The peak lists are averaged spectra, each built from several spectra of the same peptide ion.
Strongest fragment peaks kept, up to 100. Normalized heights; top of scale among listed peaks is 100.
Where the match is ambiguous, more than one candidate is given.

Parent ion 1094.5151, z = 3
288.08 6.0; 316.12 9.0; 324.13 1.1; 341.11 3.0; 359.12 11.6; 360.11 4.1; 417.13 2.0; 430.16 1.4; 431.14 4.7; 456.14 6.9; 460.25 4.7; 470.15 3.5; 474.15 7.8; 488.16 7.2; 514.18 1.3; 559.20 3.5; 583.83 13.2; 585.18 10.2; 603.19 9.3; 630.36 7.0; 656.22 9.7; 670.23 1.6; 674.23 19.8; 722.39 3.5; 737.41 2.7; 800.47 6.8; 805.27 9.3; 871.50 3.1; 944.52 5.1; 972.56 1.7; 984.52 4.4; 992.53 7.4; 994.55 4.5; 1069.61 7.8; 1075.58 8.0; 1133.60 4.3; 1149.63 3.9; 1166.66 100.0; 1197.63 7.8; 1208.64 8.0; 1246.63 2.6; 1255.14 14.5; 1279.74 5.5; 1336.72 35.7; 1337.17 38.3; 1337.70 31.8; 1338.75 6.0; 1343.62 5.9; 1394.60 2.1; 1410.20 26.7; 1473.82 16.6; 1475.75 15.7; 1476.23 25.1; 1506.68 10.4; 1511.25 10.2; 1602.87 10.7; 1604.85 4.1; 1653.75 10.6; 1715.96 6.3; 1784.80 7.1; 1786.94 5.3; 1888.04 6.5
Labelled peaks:
460.25  y4
630.36  y6 +GI
800.47  y8 +GL
871.50  y9 +A
972.56  y10 +T
1069.61  y11 +P
1166.66  y12 +P
583.83  y12^2
1279.74  y13 +L
1473.82  y15 +HG
737.41  y15^2
1602.87  y16 +E
1715.96  y17 +L
1888.04  y19 +TA
944.52  y19^2
1075.58  y21^2 +YV
1197.63  y23^2 +ED
1255.14  y24^2 +D
1410.20  y26^2 +FY
316.12  b3 +DEA
1149.63  y12-NH3
1246.63  y24-NH3^2
324.13  internal EHG
360.11  internal DED
Sequences that fit:
- DEAM[Oxidation]FYDEDYVTALEHGLPPTAGLGIGIDR 0.99
Modifications: oxidation on M4
Chemical formula: C145H217N35O50S
Calculated mass: 3280.5234 Da
Bonds covered: 17 of 29
Protein's organism: Escherichia coli

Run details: The biological material was derived from Escherichia coli. Peptides were fragmented with HCD.